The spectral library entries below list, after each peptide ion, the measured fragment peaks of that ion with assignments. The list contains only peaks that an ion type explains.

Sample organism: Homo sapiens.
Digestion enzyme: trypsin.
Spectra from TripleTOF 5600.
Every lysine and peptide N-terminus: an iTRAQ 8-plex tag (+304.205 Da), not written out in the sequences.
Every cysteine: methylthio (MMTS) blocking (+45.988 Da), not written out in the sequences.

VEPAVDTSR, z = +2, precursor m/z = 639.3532
175.12:8 = y1
245.13:4 = y2-NH3
345.19:2 = y3-H2O
363.20:24 = y3
376.29:2 = a1
404.28:17 = b1
533.32:11 = b2
745.38:20 = y7
874.43:20 = y8
915.52:5 = b6
1277.70:100 = prec
Estimated confidence: 99%

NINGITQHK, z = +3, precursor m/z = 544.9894
110.07:68 = imm H
305.21:43 = intact tag
419.26:42 = b1
451.31:75 = y1
532.33:26 = b2
588.38:25 = y2
646.37:16 = b3
703.40:100 = b4
817.48:17 = y4
917.55:19 = b6
1045.60:13 = b7
Estimated confidence: 99%